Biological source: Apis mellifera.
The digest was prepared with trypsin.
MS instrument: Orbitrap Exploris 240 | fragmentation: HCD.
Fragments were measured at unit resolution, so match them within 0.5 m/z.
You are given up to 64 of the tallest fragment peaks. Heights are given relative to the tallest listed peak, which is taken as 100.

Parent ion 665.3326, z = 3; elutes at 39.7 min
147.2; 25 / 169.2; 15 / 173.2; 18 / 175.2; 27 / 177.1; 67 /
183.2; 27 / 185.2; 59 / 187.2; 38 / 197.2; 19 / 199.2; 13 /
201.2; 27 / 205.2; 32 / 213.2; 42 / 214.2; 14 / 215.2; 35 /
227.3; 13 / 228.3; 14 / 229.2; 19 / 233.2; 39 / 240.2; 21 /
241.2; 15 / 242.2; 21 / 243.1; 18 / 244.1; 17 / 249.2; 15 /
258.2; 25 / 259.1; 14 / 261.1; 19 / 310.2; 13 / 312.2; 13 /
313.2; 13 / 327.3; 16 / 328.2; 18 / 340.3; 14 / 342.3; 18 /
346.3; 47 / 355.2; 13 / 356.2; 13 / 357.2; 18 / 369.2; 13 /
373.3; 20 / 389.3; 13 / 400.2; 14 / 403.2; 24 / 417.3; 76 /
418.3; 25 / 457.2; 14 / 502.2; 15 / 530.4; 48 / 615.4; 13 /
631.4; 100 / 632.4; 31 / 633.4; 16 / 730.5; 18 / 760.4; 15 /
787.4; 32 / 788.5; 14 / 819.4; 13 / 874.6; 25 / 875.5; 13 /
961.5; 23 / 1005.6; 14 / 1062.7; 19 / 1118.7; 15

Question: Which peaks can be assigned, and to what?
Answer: 175.2 y1 +R, 346.3 y3 +GN, 417.3 y4 +A, 530.4 y5 +L, 631.4 y6 +T, 730.5 y7 +V, 787.4 y8 +G, 874.6 y9 +S, 961.5 y10 +S, 1062.7 y11 +T, 205.2 b2 +GF, 819.4 b7, 328.2 y3-H2O, 400.2 y4-NH3, 187.2 b2-H2O, 177.1 a2, 418.3 y4 M+1, 632.4 y6 M+1, 788.5 y8 M+1, 875.5 y9 M+1

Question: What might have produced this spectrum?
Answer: GFEEQDILTSSGVTLAGNR
How sure: secure, 99%
Competing matches: -